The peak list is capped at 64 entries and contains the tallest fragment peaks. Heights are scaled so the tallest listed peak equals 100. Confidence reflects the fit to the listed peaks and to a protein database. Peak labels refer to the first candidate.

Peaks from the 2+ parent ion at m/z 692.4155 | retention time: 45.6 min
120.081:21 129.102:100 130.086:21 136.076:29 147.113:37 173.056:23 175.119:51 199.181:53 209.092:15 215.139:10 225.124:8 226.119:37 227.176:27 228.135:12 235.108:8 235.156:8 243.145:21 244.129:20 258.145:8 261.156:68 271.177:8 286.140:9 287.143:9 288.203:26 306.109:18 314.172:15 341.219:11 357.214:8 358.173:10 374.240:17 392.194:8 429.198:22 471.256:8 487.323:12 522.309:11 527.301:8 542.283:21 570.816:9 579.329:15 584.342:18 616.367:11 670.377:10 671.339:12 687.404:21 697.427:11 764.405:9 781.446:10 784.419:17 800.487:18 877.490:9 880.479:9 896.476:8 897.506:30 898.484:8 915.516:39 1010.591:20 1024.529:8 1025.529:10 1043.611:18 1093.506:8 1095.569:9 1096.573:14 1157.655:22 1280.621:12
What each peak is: y1 at 147.113, y2 at 261.156, y3 at 374.240, y4 at 487.323, y5 at 616.367, y6 at 687.404, y7 at 800.487, y8 at 915.516, y9 at 1043.611, y9^2+ at 522.309, y10 at 1157.655, y10^2+ at 579.329, b2 at 227.176, b3 at 341.219, b5 at 584.342, b6 at 697.427, b8 at 897.506, b9 at 1010.591, y1-H2O at 129.102, y1-NH3 at 130.086, y2-H2O at 243.145, y2-NH3 at 244.129, y3-NH3 at 357.214, y6-NH3 at 670.377, y8-NH3 at 898.484, y10-NH3^2+ at 570.816, b8-NH3 at 880.479, a2 at 199.181, int LN at 228.135, int LAE at 314.172, int NKD at 358.173, int DLAE at 429.198, int LNKD at 471.256
Hits:
* LLNKDLAELINK (confidence 99%)
Mods: none | Formula: C62H110N16O19 | Theoretical neutral mass: 1382.8133 Da | Intensity explained: 62% | Protein: Protein-tyrosine kinase 2-beta (PTK2B, Q14289) | Protein positions: 945-956 | Order not shown by the fragments: none

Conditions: Sample organism: Homo sapiens. Sample details: clinical group: histologically normal; time: adult; material: natural killer cells; extract: basic reversed-phase peptide fractionation; method: basic reversed-phase fractionation, LTQ Orbitrap Elite; fraction: 24. Digestion: trypsin. Fragmentation method: HCD.